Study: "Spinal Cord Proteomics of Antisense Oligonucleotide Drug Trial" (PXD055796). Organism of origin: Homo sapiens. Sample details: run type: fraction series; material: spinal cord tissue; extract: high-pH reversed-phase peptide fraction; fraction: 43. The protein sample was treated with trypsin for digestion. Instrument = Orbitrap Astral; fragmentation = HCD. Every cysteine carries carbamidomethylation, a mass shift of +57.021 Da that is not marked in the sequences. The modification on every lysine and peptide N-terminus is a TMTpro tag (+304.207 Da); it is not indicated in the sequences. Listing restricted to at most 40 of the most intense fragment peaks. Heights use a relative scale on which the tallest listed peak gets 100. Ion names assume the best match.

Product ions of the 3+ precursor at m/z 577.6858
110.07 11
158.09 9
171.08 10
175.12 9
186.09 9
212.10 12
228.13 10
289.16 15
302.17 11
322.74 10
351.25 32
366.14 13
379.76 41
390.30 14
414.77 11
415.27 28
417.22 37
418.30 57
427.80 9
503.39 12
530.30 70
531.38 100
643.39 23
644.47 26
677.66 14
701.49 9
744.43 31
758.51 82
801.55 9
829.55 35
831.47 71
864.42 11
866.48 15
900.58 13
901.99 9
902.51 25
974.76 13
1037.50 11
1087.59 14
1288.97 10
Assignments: y1 +R = 175.12 | y2 +N = 289.16 | y3 +Q = 417.22 | y4 +L = 530.30 | y5 +L = 643.39 | y6 +T = 744.43 | y7 +S = 831.47 | y8 +A = 902.51 | y11 +GGA = 1087.59 | b1 +L = 418.30 | b2 +L = 531.38 | b3 +L = 644.47 | b4 +G = 701.49 | b5 +G = 758.51 | b6 +A = 829.55 | b7 +A = 900.58 | y1-NH3 = 158.09 | a1 = 390.30 | a2 = 503.39 | a6 = 801.55 | internal GGA = 186.09 | internal LGG = 228.13 | internal STL = 302.17
Peptide: LLLGGAASTLLQNR
Est. probability: 99%
Not ruled out: -
Modifications: only the fixed ones
Molecular formula: C70[13C]7H136N20[15N]2O22
Calculated mass: 1730.0375 Da
Mass error: -1.1 ppm
Share of listed intensity explained: 73%
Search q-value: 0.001
Protein match: 2-hydroxyacyl-CoA lyase 2 (ILVBL, A1L0T0)
Residues: 144-157
Species: Homo sapiens
Peptide ends: one end was not made by the enzyme
Residues the ladder does not order: none